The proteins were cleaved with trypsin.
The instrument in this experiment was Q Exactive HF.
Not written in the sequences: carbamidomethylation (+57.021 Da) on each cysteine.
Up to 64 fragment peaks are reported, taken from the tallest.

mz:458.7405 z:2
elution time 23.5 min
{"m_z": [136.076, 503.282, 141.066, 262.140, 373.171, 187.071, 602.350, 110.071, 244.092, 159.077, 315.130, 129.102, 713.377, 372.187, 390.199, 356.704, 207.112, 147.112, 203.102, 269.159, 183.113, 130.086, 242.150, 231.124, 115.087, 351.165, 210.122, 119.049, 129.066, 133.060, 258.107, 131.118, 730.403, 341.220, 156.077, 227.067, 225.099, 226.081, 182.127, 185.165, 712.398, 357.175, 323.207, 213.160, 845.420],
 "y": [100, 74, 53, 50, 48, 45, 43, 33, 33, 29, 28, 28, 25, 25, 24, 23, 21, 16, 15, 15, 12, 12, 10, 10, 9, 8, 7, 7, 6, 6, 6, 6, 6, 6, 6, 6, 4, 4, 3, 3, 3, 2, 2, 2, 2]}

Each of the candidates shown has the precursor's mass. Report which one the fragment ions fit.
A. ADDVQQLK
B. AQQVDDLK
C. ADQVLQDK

Choice C, ADQVLQDK.

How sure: 99%
Assigned peaks: 503.282: y4, 262.140: y2, 373.171: y3-NH3, 187.071: b2, 602.350: y5, 244.092: internal DQ, 159.077: a2, 315.130: b3, 129.102: y1-H2O, 713.377: y6-NH3, 372.187: y3-H2O, 390.199: y3, 356.704: y6-H2O^2, 147.112: y1, 130.086: y1-NH3, 242.150: internal LQ, 730.403: y6, 341.220: internal QVL, 185.165: internal VL-CO, 712.398: y6-H2O, 357.175: internal LQD, 213.160: internal VL